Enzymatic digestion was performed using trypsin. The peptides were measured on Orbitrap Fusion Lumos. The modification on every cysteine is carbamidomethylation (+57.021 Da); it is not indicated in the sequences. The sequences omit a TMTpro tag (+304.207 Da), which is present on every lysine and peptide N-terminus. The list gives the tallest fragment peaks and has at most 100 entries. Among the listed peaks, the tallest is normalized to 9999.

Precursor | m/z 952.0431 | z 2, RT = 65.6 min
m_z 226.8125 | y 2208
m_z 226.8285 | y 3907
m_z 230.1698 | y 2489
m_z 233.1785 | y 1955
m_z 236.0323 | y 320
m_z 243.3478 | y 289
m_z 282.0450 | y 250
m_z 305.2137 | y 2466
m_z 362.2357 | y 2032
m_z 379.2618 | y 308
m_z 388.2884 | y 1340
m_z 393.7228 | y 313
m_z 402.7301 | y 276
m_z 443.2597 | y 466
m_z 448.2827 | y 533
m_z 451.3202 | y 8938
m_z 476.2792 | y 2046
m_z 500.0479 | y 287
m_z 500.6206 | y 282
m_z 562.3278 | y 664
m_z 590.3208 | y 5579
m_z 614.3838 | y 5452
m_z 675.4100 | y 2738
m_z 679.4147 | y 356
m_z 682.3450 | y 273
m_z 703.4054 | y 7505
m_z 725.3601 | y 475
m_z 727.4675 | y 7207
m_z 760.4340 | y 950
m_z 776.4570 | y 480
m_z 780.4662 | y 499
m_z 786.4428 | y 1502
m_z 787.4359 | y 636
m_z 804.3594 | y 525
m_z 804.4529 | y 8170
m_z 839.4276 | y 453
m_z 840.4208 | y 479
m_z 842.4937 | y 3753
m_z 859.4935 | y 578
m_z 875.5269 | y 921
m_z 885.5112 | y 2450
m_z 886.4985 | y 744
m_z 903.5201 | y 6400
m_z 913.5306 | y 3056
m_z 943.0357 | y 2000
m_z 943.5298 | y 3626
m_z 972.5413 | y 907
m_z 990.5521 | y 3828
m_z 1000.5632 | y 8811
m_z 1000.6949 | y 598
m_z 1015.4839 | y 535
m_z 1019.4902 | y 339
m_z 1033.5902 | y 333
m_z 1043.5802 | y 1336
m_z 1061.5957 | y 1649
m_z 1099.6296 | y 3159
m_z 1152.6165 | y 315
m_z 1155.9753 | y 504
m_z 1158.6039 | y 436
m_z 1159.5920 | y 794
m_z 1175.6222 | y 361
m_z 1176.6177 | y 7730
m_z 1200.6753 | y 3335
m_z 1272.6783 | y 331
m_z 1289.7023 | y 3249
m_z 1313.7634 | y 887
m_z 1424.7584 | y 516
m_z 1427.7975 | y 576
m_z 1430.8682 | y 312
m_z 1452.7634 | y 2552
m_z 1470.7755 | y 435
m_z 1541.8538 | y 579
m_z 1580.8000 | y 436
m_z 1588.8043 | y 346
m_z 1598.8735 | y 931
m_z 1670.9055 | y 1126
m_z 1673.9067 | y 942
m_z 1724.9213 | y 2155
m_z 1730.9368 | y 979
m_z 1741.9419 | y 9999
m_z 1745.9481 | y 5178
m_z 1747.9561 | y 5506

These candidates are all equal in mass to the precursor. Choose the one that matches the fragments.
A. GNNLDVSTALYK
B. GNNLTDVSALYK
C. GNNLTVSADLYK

C fits best. Number of matched b and y ions: 14 for A, 16 for B and 22 for C.

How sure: 0.99
Labelled peaks: 451.3202 y1, 614.3838 y2, 727.4675 y3, 842.4937 y4, 913.5306 y5, 1000.5632 y6, 1099.6296 y7, 1200.6753 y8, 1313.7634 y9, 1427.7975 y10, 1541.8538 y11, 362.2357 b1, 476.2792 b2, 590.3208 b3, 703.4054 b4, 804.4529 b5, 903.5201 b6, 990.5521 b7, 1061.5957 b8, 1176.6177 b9, 1289.7023 b10, 1452.7634 b11, 786.4428 b5-H2O, 885.5112 b6-H2O, 886.4985 b6-NH3, 972.5413 b7-H2O, 1043.5802 b8-H2O, 1158.6039 b9-H2O, 1159.5920 b9-NH3, 1272.6783 b10-NH3, 448.2827 a2, 562.3278 a3, 675.4100 a4, 776.4570 a5, 875.5269 a6, 1033.5902 a8, 943.0357 precursor-H2O++, 943.5298 precursor-NH3++, 305.2137 cleaved tag